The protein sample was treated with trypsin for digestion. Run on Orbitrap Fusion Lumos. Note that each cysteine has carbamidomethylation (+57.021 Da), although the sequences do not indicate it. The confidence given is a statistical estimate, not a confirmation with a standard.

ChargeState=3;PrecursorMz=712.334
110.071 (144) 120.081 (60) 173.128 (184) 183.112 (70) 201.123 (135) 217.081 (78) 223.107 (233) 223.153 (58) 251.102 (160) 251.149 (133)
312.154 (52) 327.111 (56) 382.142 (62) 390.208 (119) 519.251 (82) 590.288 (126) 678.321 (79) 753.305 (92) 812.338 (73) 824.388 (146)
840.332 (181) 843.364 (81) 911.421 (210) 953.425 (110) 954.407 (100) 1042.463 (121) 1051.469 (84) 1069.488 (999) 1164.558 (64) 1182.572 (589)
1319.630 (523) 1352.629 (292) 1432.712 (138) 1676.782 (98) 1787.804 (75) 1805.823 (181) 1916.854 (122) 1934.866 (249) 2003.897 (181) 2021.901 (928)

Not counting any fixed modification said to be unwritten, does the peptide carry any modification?
Modifications to report: none.

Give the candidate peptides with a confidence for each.
ISEEEDLHLGTSFSAETNR
Reliability: 99%
Alternative assignments: -

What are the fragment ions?
y3 = 390.208, y4 = 519.251, y5 = 590.288, y7 = 824.388, y8 = 911.421, y10 = 1069.488, y11 = 1182.572, y12 = 1319.630, y13 = 1432.712, y15 = 1676.782, y16 = 1805.823, y17 = 1934.866, y18 = 2021.901, b2 = 201.123, b8 = 953.425, y10-H2O = 1051.469, y11-H2O = 1164.558, y16-H2O = 1787.804, y17-H2O = 1916.854, y18-H2O = 2003.897, b2-H2O = 183.112, b3-H2O = 312.154, a2 = 173.128, internal SE = 217.081, internal LH-CO = 223.153, internal LH = 251.149, imm(H) = 110.071, imm(F) = 120.081